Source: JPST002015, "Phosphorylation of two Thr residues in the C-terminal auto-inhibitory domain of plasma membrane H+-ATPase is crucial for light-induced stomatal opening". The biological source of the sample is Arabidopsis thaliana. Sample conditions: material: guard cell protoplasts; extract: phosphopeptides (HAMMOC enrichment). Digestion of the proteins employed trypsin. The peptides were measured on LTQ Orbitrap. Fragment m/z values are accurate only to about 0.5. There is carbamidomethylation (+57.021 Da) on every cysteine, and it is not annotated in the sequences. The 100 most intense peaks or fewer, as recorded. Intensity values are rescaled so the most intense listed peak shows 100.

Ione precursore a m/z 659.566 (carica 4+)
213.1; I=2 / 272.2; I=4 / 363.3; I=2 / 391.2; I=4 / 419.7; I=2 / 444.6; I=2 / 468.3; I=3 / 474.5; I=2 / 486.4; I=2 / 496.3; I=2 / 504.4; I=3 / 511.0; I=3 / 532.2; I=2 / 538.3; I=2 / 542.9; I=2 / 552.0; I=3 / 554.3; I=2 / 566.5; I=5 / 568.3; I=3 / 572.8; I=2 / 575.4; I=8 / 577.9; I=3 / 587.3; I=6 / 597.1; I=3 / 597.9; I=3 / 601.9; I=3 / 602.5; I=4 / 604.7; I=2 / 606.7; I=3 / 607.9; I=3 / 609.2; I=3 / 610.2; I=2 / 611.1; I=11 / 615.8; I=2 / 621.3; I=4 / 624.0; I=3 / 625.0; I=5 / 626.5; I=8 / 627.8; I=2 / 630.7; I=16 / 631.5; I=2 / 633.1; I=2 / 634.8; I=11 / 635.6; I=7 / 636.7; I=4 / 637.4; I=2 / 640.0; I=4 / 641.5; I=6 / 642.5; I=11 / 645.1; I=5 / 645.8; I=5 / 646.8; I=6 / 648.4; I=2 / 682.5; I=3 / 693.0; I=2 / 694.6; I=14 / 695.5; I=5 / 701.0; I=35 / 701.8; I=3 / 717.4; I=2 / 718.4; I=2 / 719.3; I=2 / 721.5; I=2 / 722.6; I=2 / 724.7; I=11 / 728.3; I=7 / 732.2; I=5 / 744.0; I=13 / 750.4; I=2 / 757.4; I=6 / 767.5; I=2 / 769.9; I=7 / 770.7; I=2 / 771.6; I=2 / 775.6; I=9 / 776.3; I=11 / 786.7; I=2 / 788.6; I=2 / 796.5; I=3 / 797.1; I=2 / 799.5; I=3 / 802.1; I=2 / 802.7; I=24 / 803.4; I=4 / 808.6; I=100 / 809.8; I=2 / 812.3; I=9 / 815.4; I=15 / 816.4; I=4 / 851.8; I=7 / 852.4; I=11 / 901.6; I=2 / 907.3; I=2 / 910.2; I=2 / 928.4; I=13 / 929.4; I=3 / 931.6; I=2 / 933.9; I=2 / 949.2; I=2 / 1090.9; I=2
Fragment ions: 694.6 y12(2+); 744.0 y13(2+); 611.1 y16(3+); 776.3 y21(3+); 625.0 b12(2+); 682.5 b13(2+); 641.5 y6-H3PO4; 808.6 y14(2+) or y22(3+)
Best hit: LVPHTVASQSEVDVAS[Phospho]PVS[Phospho]EKAPK
Match probability: 99%
Runners-up: none
Elemental formula: C108H181N29O43P2 | Calculated monoisotopic mass: 2634.2343 Da | Explained intensity: 28% | Backbone bonds with an ion: 5 of 23 | Neutral mass: 2634.235 Da